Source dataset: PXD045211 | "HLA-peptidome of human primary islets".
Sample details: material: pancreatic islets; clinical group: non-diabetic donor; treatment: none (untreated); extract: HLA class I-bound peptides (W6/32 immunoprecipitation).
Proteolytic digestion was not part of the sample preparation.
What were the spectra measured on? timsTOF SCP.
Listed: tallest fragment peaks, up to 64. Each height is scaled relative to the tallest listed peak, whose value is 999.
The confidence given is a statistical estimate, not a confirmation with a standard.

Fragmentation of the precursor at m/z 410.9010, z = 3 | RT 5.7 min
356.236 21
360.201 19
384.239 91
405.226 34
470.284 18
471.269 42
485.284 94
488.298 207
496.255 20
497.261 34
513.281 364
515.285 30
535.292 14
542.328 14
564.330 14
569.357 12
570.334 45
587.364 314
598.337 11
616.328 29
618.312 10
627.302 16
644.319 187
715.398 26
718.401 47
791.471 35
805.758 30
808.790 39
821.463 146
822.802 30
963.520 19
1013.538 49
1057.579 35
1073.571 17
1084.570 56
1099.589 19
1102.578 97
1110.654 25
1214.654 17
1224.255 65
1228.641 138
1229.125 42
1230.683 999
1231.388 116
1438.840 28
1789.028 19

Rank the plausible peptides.
* RINEMVNRAK, probability 0.99

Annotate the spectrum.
[(1230.683, "prec"), (513.281, "b4"), (587.364, "y5"), (488.298, "y4"), (644.319, "b5"), (485.284, "a4"), (384.239, "b3"), (1084.570, "b9"), (1013.538, "b8"), (718.401, "y6"), (570.334, "y5-NH3"), (471.269, "y4-NH3"), (405.226, "prec-NH3^3+"), (616.328, "a5"), (356.236, "a3"), (496.255, "b4-NH3"), (470.284, "y4-H2O"), (627.302, "b5-NH3")]